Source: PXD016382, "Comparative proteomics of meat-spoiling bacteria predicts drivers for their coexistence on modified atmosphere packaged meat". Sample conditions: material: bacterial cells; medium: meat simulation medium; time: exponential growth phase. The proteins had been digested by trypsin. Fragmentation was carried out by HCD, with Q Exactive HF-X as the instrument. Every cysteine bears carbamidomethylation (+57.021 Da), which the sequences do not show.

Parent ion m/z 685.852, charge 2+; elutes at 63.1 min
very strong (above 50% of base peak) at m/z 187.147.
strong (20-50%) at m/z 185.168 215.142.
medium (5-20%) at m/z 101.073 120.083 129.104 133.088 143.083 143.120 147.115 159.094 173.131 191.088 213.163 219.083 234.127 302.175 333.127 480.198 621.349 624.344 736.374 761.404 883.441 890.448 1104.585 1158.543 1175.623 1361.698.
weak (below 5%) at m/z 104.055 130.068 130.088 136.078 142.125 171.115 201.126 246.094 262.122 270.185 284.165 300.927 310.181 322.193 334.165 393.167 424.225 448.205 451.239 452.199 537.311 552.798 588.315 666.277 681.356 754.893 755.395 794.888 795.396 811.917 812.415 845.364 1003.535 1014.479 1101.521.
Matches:
  VLGSMFDGIEFR: 0.99
Mods: none; Monoisotopic mass: 1369.6700 Da; Share of listed intensity explained: 23%; Cleavages seen: 8 of 11; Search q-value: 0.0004; Order taken from the database: V1-L2, G8-I9, F11-R12
Assigned peaks: 104.055 = imm. M, 120.083 = imm. F, 185.168 = a2, 213.163 = b2, 270.185 = b3, 322.193 = y2, 451.239 = y3, 621.349 = y5, 736.374 = y6, 883.441 = y7, 1014.479 = y8, 1101.521 = y9, 1158.543 = y10
Probable second peptide in the scan: TLSMNFWATIEHSLNYK/3 at m/z 685.68, with 147.115 = y1, 215.142 = b2, 302.175 = b3, 310.181 = y2, 424.225 = y3, 537.311 = y4, 624.344 = y5, 761.404 = y6, 890.448 = y7, 1003.535 = y8, 1104.585 = y9, 1175.623 = y10, 1361.698 = y11